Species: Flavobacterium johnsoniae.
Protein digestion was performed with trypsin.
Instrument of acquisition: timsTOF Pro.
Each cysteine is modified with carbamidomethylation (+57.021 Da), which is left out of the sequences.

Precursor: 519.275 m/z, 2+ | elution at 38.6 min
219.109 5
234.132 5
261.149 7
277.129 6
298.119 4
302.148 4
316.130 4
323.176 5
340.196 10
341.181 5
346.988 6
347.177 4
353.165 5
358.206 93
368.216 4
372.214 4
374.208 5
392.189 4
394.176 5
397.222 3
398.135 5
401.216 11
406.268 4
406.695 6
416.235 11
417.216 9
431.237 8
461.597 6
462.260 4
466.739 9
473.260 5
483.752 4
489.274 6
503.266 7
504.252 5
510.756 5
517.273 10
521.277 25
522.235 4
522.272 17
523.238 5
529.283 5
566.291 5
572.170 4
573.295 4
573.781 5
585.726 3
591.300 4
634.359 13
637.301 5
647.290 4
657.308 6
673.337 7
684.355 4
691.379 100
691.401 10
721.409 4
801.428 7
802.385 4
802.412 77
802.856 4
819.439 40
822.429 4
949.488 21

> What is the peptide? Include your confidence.
AFQGLYPNK
How sure: 0.99
Other candidates: none close

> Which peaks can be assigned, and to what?
b2 219.109, y3-H2O 340.196, y3-NH3 341.181, b3 347.177, y3 358.206, int. LYP 374.208, y8++ 483.752, y4-H2O 503.266, y4-NH3 504.252, parent-NH3++ 510.756, b5 517.273, y4 521.277, y5 634.359, y6 691.379, y7-NH3 802.412, y7 819.439, y8-NH3 949.488

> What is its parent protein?
Heat shock protein HslJ (SAMN05444388_103260, A0A1M5KY07), residues 47 to 55.